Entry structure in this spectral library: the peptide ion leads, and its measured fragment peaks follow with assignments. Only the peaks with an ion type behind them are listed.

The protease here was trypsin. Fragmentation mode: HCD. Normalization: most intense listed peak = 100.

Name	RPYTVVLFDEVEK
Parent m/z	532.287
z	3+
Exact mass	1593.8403
      Mass   Int. (%)        ion
--------------------------------
   617.339        100         b5
   766.360         80         y6
   716.407         74         b6
   120.081         54     imm. F
   879.444         40         y7
   619.290         39         y5
   518.271         38         b4
   589.345         38         a5
   688.411         33         a6
   500.261         23     b4-H2O
   276.154         21         y2
   258.144         21     y2-H2O
   392.144         20 internal FDE
   504.265         17         y4
   829.499         16         b7
   375.224         15         y3
   245.076         14 internal DE
   147.112         14         y1
   185.165         12 internal VL-CO
   263.103         12 internal FD
   129.102         12     y1-H2O
   136.075         10     imm. Y
   344.146          9 internal DEV
   130.086          9     y1-NH3
   486.253          7     y4-H2O
   491.210          7 internal FDEV
   213.159          6 internal VL
   254.160          6         b2
   490.273          5         a4
   229.118          5 internal EV
   417.225          5         b3
Probability: 0.99